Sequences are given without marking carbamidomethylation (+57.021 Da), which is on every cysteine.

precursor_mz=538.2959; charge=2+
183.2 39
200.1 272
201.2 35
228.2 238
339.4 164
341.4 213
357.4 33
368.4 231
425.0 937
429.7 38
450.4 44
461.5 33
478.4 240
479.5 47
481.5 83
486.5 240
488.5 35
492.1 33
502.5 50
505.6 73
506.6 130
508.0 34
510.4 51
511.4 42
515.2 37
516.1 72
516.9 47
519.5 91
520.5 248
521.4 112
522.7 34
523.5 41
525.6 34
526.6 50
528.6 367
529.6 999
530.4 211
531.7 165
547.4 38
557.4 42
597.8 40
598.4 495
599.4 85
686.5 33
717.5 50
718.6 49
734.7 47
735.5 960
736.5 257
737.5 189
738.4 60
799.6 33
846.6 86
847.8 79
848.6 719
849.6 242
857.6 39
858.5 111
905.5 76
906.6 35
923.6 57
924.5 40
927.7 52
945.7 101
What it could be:
* NIIHGSDSVK[+6.0201], 99%
Modifications: a heavy SILAC label on K10
Error: +0.7 ppm
Explained intensity: 69%
Bonds covered: 6 of 9
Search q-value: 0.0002
Peak labels:
- a2, 200.1
- b2, 228.2
- y3, 339.4
- b3, 341.4
- y7(2+), 368.4
- y8(2+), 425.0
- a4, 450.4
- b4-NH3, 461.5
- b4, 478.4
- b4 isotope, 479.5
- y9(2+), 481.5
- y5-H2O, 523.5
- prec-H2O(2+), 529.6
- y6, 598.4
- y6 isotope, 599.4
- y7-H2O, 717.5
- y7, 735.5
- y7 isotope, 736.5
- b7, 737.5
- b7 isotope, 738.4
- y8, 848.6
- y8 isotope, 849.6
- b9-H2O, 905.5
- b9, 923.6
- b9 isotope, 924.5

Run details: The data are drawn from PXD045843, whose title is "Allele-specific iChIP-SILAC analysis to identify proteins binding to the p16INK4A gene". This sample is of Homo sapiens origin. Experimental condition: strain: HCT116; material: cells; treatment: anti-FLAG immunoprecipitation (iChIP of p16INK4A locus). The enzyme used for digestion was trypsin. Mass spectrometer: LTQ Orbitrap Velos. Fragmentation method: CID. Fragments were measured at unit resolution, so match them within 0.5 m/z.